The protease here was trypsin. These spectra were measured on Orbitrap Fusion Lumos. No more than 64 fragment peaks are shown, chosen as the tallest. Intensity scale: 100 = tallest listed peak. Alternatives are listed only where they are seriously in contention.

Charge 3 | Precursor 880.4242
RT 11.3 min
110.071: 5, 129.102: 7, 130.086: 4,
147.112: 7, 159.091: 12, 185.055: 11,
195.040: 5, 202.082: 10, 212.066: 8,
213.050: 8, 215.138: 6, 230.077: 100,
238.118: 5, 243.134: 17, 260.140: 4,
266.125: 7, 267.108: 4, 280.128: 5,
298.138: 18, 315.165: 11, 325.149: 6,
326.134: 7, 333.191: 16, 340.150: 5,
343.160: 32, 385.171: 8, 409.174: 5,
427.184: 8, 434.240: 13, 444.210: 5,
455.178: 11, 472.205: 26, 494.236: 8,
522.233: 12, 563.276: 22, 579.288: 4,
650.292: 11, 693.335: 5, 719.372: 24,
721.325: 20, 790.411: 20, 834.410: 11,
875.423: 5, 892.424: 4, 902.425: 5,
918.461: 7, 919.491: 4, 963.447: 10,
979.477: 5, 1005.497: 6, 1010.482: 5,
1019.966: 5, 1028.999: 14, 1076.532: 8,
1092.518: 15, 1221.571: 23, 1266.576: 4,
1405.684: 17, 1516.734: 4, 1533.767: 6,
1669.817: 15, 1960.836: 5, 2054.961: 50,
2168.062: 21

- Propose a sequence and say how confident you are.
  #1 DNLELPSAEHQAIESSQAGVETWK [99%]

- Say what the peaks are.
    230.077 b2+
  2054.961 y19+
  343.160 b3+
  472.205 b4+
  719.372 y6+
  1221.571 y11+
  563.276 y4+
  2168.062 y20+
  790.411 y7+
  243.134 internal LE
  1405.684 y13+
  333.191 y2+
  1092.518 y10+
  434.240 y3+
  159.091 W immonium
  522.233 internal PSAEH
  315.165 a3+
  650.292 internal PSAEHQ
  455.178 b4-NH3+
  202.082 a2+
  385.171 internal PSAE
  213.050 b2-NH3+
  212.066 b2-H2O+
  266.125 internal HQ
  129.102 y1-H2O+
  147.112 y1+
  326.134 b3-NH3+
  918.461 y8+
  215.138 internal LE-CO
  1005.497 y9+
  1533.767 y14+
  325.149 b3-H2O+
  979.477 y18++
  110.071 H immonium
  444.210 a4+
  130.086 y1-NH3+
  1516.734 y14-NH3+
  267.108 internal EH